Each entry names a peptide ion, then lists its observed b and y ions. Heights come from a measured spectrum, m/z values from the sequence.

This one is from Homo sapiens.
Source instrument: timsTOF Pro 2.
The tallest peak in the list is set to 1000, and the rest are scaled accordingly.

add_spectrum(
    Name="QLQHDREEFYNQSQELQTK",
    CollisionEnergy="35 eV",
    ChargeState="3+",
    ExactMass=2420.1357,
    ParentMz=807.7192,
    peakList=[
    (370.208,454,"b3"),
    (518.744,820,"b8++"),
    (592.278,696,"b9++"),
    (618.346,567,"y5"),
    (693.338,763,"y11++"),
    (730.831,1000,"b11++"),
    (746.404,613,"y6"),
    (833.436,485,"y7"),
    (838.377,881,"b13++"),
    (961.495,479,"y8"),
    (966.927,392,"b15++"),
    (1036.481,577,"b8"),
    (1075.538,320,"y9"),
    (1147.046,655,"y18++")
]
)

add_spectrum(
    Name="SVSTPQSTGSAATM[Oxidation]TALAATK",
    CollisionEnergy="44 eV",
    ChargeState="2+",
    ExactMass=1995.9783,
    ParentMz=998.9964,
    peakList=[
    (319.198,928,"y3"),
    (390.235,602,"y4"),
    (472.240,416,"b5"),
    (600.299,448,"b6"),
    (675.404,570,"y7"),
    (687.331,452,"b7"),
    (788.378,561,"b8"),
    (845.400,439,"b9"),
    (923.487,529,"y9"),
    (994.524,557,"y10"),
    (1065.561,362,"y11"),
    (1074.506,1000,"b12"),
    (1175.554,312,"b13"),
    (1209.614,583,"y13"),
    (1310.662,204,"y14")
]
)

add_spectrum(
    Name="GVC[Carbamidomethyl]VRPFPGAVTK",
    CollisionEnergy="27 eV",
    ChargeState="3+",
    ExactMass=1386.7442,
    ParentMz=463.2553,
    peakList=[
    (248.160,378,"y2"),
    (286.652,550,"b5++"),
    (286.674,384,"y6++"),
    (317.128,215,"b3"),
    (475.287,550,"y5"),
    (536.319,464,"y10++"),
    (572.340,407,"y6"),
    (616.334,1000,"y11++"),
    (665.869,404,"y12++"),
    (719.409,324,"y7"),
    (816.419,289,"b7"),
    (816.461,301,"y8")
]
)

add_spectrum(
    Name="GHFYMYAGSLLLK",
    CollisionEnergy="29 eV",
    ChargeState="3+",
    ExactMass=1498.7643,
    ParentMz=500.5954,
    peakList=[
    (373.281,351,"y3"),
    (505.219,702,"b4"),
    (573.397,696,"y5"),
    (630.419,554,"y6"),
    (636.260,1000,"b5"),
    (653.349,470,"y11++"),
    (701.456,435,"y7")
]
)

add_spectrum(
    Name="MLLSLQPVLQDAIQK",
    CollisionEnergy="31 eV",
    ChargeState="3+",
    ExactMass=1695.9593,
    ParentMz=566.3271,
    peakList=[
    (275.171,961,"y2"),
    (506.295,1000,"y9++"),
    (574.320,755,"y5"),
    (686.391,522,"b6"),
    (815.462,716,"y7"),
    (914.531,729,"y8"),
    (1011.583,658,"y9"),
    (1252.726,400,"y11")
]
)

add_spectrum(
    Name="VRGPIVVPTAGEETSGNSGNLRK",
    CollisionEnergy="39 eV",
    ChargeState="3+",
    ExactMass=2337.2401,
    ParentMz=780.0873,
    peakList=[
    (523.335,542,"b5"),
    (581.794,696,"y11++"),
    (587.362,580,"y5"),
    (622.404,224,"b6"),
    (703.886,542,"b14++"),
    (721.472,1000,"b7"),
    (747.402,809,"b15++"),
    (788.437,458,"y7"),
    (809.395,790,"y16++"),
    (845.459,388,"y8"),
    (919.572,481,"b9"),
    (961.982,369,"b20++"),
    (990.609,145,"b10"),
    (1033.538,406,"y10"),
    (1042.043,393,"y21++"),
    (1162.581,649,"y11"),
    (1176.674,416,"b12"),
    (1291.624,360,"y12")
]
)

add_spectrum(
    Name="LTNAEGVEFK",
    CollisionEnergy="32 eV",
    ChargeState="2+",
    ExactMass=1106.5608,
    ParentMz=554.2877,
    peakList=[
    (294.181,879,"y2"),
    (329.182,739,"b3"),
    (400.219,599,"b4"),
    (423.224,681,"y3"),
    (522.292,565,"y4"),
    (529.262,546,"b5"),
    (579.314,831,"y5"),
    (586.283,469,"b6"),
    (708.356,734,"y6"),
    (779.393,1000,"y7"),
    (893.436,290,"y8"),
    (961.463,522,"b9"),
    (994.484,425,"y9")
]
)

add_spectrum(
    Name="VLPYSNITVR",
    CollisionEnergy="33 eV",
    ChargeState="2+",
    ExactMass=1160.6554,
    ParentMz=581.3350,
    peakList=[
    (274.187,95,"y2"),
    (310.213,84,"b3"),
    (375.235,119,"y3"),
    (488.319,62,"y4"),
    (602.362,254,"y5"),
    (689.394,1000,"y6"),
    (787.435,82,"b7"),
    (852.457,393,"y7"),
    (949.510,655,"y8")
]
)

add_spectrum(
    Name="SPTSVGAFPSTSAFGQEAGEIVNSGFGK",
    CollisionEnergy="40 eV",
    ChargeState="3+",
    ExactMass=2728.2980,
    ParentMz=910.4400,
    peakList=[
    (600.299,518,"b7"),
    (609.299,915,"y6"),
    (708.367,930,"y7"),
    (747.367,539,"b8"),
    (821.452,773,"y8"),
    (943.450,936,"y19++"),
    (991.976,951,"y20++"),
    (1007.516,447,"y10"),
    (1078.553,1000,"y11"),
    (1207.595,780,"y12")
]
)

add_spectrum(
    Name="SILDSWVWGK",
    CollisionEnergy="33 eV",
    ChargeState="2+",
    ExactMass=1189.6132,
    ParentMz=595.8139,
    peakList=[
    (314.207,1000,"b3"),
    (390.214,616,"y3"),
    (429.234,954,"b4"),
    (489.282,918,"y4"),
    (675.361,698,"y5"),
    (702.346,407,"b6"),
    (762.393,709,"y6"),
    (801.414,750,"b7"),
    (877.420,820,"y7"),
    (990.504,419,"y8")
]
)

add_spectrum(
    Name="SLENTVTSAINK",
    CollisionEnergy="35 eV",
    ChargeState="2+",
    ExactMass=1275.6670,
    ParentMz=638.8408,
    peakList=[
    (261.156,953,"y2"),
    (374.240,521,"y3"),
    (444.209,674,"b4"),
    (445.277,775,"y4"),
    (532.309,840,"y5"),
    (545.257,964,"b5"),
    (633.357,722,"y6"),
    (732.425,615,"y7"),
    (832.405,361,"b8"),
    (833.473,1000,"y8"),
    (903.442,609,"b9"),
    (947.516,781,"y9"),
    (1076.558,609,"y10")
]
)

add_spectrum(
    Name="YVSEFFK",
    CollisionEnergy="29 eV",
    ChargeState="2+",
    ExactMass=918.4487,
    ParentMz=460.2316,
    peakList=[
    (263.139,308,"b2"),
    (294.181,278,"y2"),
    (441.250,522,"y3"),
    (570.292,302,"y4"),
    (657.324,1000,"y5"),
    (756.393,663,"y6")
]
)

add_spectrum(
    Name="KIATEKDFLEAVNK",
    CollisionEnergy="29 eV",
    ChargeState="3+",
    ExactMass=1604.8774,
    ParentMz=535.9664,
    peakList=[
    (393.721,363,"b7++"),
    (431.261,135,"y4"),
    (467.256,162,"b8++"),
    (543.314,393,"b5"),
    (560.304,317,"y5"),
    (623.838,192,"b11++"),
    (647.338,93,"y11++"),
    (673.372,111,"b12++"),
    (673.388,197,"y6"),
    (682.856,1000,"y12++"),
    (730.393,184,"b13++"),
    (739.398,169,"y13++"),
    (786.436,164,"b7"),
    (820.456,270,"y7"),
    (935.483,126,"y8"),
    (1063.578,228,"y9"),
    (1175.631,260,"b10"),
    (1293.668,189,"y11"),
    (1345.736,142,"b12")
]
)